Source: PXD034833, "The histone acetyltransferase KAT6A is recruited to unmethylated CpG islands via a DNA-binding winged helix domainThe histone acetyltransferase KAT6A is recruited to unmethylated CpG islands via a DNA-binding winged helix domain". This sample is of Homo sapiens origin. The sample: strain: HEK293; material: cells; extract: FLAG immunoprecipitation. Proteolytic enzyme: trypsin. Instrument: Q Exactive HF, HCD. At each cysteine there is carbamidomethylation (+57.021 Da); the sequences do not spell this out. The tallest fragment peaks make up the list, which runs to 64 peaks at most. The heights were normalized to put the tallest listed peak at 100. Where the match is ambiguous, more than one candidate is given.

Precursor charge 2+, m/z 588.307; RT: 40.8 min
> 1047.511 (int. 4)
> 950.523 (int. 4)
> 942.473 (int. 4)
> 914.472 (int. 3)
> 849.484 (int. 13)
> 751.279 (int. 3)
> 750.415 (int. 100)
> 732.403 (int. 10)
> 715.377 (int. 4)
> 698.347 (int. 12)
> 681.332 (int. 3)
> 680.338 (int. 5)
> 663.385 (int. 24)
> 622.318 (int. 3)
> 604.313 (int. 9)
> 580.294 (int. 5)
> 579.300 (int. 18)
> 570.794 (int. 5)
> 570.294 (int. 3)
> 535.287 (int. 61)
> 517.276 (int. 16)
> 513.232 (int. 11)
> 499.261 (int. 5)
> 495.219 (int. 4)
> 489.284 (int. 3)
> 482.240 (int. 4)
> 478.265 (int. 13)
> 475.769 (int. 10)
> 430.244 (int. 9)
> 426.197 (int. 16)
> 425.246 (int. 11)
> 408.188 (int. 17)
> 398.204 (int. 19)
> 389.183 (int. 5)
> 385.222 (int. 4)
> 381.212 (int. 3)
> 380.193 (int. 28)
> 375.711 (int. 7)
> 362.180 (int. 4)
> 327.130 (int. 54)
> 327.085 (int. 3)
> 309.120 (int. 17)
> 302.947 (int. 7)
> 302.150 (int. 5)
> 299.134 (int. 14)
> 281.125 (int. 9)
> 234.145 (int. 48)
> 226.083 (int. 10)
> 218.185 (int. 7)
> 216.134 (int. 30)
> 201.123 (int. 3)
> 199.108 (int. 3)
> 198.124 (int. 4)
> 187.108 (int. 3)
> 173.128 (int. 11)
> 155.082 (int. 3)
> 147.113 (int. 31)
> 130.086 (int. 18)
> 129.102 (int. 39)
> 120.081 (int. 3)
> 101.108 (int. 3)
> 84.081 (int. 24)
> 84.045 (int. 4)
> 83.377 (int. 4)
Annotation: 147.113 -> y1 +K, 234.145 -> y2 +S, 381.212 -> y3 +F, 478.265 -> y4 +P, 535.287 -> y5 +G, 663.385 -> y6 +K, 750.415 -> y7 +S, 375.711 -> y7 2+, 849.484 -> y8 +V, 425.246 -> y8 2+, 950.523 -> y9 +T, 475.769 -> y9 2+, 226.083 -> b2 +(-17.03)-QN, 327.130 -> b3 +T, 426.197 -> b4 +V, 513.232 -> b5 +S, 698.347 -> b7 +KG, 398.204 -> b8 2+ +P, 942.473 -> b9 +F, 129.102 -> y1-H2O, 130.086 -> y1-NH3, 216.134 -> y2-H2O, 517.276 -> y5-H2O, 732.403 -> y7-H2O, 309.120 -> b3-H2O, 408.188 -> b4-H2O, 495.219 -> b5-H2O, 680.338 -> b7-H2O, 84.045 -> a1, 299.134 -> a3, 914.472 -> a9, 579.300 -> prec-H2O 2+, 155.082 -> GP internal, 173.128 -> TV-CO internal, 187.108 -> VS internal, 201.123 -> TV internal, 302.150 -> GPF internal, 389.183 -> GPFS internal, 430.244 -> KGPF internal, 84.081 -> imm. K-NH3, 101.108 -> imm. K, 120.081 -> imm. F
Match: (-17.03)-QNTVSKGPFSK, secure, 99%
Modified residues: cyclisation to pyroglutamate on the N-terminus
Chemical formula: C52H82N14O17
Calculated mass: 1174.5982 Da
Intensity explained: 85%
Backbone bonds with an ion: 9 of 10
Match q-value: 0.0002